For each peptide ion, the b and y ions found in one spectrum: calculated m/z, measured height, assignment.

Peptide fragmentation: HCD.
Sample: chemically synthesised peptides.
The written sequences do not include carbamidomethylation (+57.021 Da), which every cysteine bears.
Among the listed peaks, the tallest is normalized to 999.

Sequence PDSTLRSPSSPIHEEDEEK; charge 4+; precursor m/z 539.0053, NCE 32
147.113 271 y1
213.087 248 b2
276.155 292 y2
300.119 48 b3
335.680 65 b6++
379.196 35 b7++
405.198 73 y3
458.188 563 y7++
459.237 98 b13+++
471.238 50 b9++
502.251 64 b14+++
514.754 201 b10++
520.225 81 y4
545.265 50 b15+++
563.280 253 b11++
583.608 218 b16+++
584.951 55 y15+++
606.773 32 y10++
618.634 62 y16+++
626.622 172 b17+++
647.645 642 y17+++
649.268 139 y5
650.289 73 y11++
669.636 53 b18+++
685.987 999 y18+++
688.352 53 b13++
752.873 72 b14++
778.310 312 y6
874.908 57 b16++
876.924 48 y15++
915.369 293 y7
939.429 64 b17++
1028.477 101 y18++
1028.501 101 b10

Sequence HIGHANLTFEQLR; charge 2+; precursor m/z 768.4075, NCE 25
175.119 223 y1
251.150 690 b2
308.172 188 b3
445.231 248 b4
516.268 203 b5
614.825 204 y10++
643.336 464 y11++
699.878 375 y12++
1020.547 269 y8
1228.643 168 y10
1285.665 999 y11

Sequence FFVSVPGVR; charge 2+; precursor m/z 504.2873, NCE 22
175.119 9 y1
214.634 2 y4++
264.169 6 y5++
274.187 2 y2
295.144 921 b2
331.209 10 y3
357.219 62 y7++
394.213 183 b3
428.262 559 y4
430.753 41 y8++
481.245 62 b4
527.330 121 y5
580.313 36 b5
614.362 757 y6
713.430 999 y7
860.499 53 y8

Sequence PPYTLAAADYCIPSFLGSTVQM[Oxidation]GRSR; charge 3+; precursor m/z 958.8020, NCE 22
175.119 152 y1
195.113 85 b2
358.176 175 b3
459.224 94 b4
572.308 275 b5
643.345 360 b6
714.382 323 b7
769.891 182 y14++
785.419 215 b8
900.446 423 b9
906.448 138 y16++
950.484 576 y8
987.980 999 y17++
1045.493 344 y18++
1081.012 573 y19++
1116.530 423 y20++
1152.049 590 y21++
1259.115 224 y23++
1340.646 157 y24++
1389.173 149 y25++

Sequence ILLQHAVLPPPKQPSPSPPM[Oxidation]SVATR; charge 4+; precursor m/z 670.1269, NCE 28
175.119 18 y1
227.175 58 b2
276.167 5 y2
338.711 19 b6++
340.259 6 b3
347.204 31 y3
388.245 46 b7++
389.200 76 y7++
437.726 999 y8++
444.787 51 b8++
446.272 18 y4
493.313 62 b9++
529.769 63 y10++
533.304 66 y5
540.659 9 b15+++
541.840 10 b10++
564.963 10 y16+++
597.314 109 y17+++
605.377 22 b5
621.811 14 y12++
676.414 58 b6
680.340 34 y6
718.443 25 b13++
737.397 10 y21+++
775.482 192 b7
777.392 200 y7
798.414 40 y15++
810.485 61 b15++
846.941 70 y16++
855.472 9 y24+++
874.445 95 y8
888.567 295 b8
895.467 120 y17++
902.528 135 b17++
952.009 9 y18++
961.477 15 y9
985.619 10 b9
1058.530 32 y10
1242.615 10 y12
1435.878 7 b13

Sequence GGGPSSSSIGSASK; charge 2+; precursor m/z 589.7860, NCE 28
115.050 21 b2
147.113 48 y1
172.072 33 b3
234.145 89 y2
269.124 74 b4
305.182 83 y3
356.156 109 b5
392.214 82 y4
443.188 99 b6
449.235 264 y5
455.727 11 y10++
504.254 999 y11++
530.221 34 b7
532.765 538 y12++
561.275 60 y13++
562.320 68 y6
617.253 20 b8
649.352 193 y7
730.337 35 b9
736.384 463 y8
823.416 385 y9
874.390 30 b11
910.448 216 y10
945.427 15 b12
1007.500 50 y11

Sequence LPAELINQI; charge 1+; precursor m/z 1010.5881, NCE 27
211.144 44 b2
260.160 42 y2
282.181 46 b3
374.203 86 y3
411.224 780 b4
487.287 39 y4
524.308 999 b5
600.372 50 y5
637.392 528 b6
729.414 25 y6
751.435 291 b7
800.451 13 y7
879.493 305 b8
897.504 105 y8

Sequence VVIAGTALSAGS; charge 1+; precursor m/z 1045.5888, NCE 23
312.228 41 b3
321.140 32 y4
383.265 89 b4
434.225 95 y5
440.287 51 b5
505.262 143 y6
541.334 234 b6
606.309 74 y7
612.372 983 b7
663.331 192 y8
725.456 999 b8
812.488 687 b9
847.452 232 y10
883.525 490 b10
940.546 351 b11

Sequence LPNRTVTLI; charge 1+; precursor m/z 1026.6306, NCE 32
211.144 45 b2
481.288 205 b4
782.452 65 b7
816.494 85 y7
895.536 169 b8
913.547 999 y8

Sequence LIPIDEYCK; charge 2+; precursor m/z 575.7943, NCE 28
147.113 7 y1
227.175 74 b2
307.143 16 y2
324.228 2 b3
414.184 1 y6++
462.710 999 y7++
470.207 19 y3
519.252 7 y8++
599.249 17 y4
714.276 111 y5
827.360 38 y6
924.413 253 y7
1037.497 1 y8

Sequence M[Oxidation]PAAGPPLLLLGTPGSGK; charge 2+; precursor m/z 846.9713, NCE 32
147.113 93 y1
204.134 41 y2
245.095 654 b2
291.166 70 y3
316.133 453 b3
348.188 57 y4
387.170 270 b4
444.191 241 b5
445.241 999 y5
546.288 144 y6
603.310 341 y7
625.379 595 y13++
716.394 264 y8
724.927 42 y16++
751.381 43 b8
773.454 74 y17++
829.478 261 y9
864.465 66 b9
942.562 104 y10
977.549 43 b10
1055.646 41 y11
1152.699 200 y12
1248.702 33 b13
1249.751 743 y13
1306.773 561 y14
1377.810 350 y15
1448.847 121 y16

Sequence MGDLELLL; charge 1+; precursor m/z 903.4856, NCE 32
132.102 10 y1
189.069 54 b2
245.186 79 y2
304.096 999 b3
358.270 12 y3
417.180 362 b4
546.223 521 b5
659.307 253 b6
772.391 27 b7